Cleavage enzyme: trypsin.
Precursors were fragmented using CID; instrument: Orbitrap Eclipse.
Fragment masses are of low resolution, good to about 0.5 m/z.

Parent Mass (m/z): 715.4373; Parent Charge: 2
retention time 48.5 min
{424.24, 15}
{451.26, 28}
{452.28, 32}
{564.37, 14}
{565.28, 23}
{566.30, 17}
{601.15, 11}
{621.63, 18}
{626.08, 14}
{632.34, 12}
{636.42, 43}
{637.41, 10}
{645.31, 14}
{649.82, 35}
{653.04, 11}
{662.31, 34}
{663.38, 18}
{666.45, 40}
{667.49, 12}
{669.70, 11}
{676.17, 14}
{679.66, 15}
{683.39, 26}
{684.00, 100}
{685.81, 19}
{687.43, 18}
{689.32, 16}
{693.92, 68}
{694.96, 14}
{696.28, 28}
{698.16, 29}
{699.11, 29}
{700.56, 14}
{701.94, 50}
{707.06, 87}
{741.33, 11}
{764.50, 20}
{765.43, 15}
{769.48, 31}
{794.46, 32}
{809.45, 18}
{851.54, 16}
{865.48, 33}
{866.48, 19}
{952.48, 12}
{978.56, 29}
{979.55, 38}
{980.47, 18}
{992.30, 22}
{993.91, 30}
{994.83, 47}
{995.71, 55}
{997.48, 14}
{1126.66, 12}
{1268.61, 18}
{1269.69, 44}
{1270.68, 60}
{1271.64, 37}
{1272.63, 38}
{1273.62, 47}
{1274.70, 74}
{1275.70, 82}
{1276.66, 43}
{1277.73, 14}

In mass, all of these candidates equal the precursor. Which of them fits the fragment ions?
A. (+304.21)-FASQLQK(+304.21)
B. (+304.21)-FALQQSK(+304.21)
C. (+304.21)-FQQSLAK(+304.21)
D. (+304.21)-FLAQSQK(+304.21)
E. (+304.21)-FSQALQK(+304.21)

D, that is, (+304.21)-FLAQSQK(+304.21).

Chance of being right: 0.98
Ions assigned: {"636.42": "b3", "666.45": "y3", "979.55": "b6", "865.48": "y5", "452.28": "b1", "794.46": "y4", "978.56": "y6", "451.26": "y1", "565.28": "b2", "764.50": "b4", "866.48": "y5 isotope", "980.47": "b6 isotope", "851.54": "b5", "424.24": "a1", "667.49": "y3 isotope", "637.41": "b3 isotope"}